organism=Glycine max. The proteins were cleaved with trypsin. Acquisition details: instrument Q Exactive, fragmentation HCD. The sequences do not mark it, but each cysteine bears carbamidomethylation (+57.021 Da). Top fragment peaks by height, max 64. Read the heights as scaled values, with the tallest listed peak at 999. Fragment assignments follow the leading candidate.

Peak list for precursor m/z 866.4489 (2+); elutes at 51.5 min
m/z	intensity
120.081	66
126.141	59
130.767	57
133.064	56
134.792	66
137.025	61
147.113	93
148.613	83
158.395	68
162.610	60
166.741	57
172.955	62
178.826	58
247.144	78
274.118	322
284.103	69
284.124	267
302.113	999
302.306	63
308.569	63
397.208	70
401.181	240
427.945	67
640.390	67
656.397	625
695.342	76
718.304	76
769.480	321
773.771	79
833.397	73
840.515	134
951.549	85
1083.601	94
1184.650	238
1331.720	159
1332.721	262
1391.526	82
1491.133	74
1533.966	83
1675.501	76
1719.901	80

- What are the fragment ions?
  120.081 Imm-F; 147.113 y1+; 247.144 int(VF); 274.118 a2+; 284.103 b2-H2O+; 284.124 int(PAD); 302.113 b2+; 397.208 int(LPAD); 401.181 b3+; 656.397 y6+; 769.480 y7+; 840.515 y8+; 951.549 y9-NH3+; 1083.601 y10+; 1184.650 y11+; 1331.720 y12+

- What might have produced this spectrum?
  DWVFTDQALPADLIK, confident, 99%

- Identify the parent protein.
  Seed linoleate 9S-lipoxygenase-3 (LOX1.3, P09186), residues 592 to 606 (shared; other genes: 2).

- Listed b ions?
  b2 and b3.

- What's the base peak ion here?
  Identity of m/z 302.113: b2+ - the first 2 residues (DW), charge 1+.

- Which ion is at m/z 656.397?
  m/z 656.397 is assigned as y6+, that is, the last 6 residues (PADLIK), charge 1+.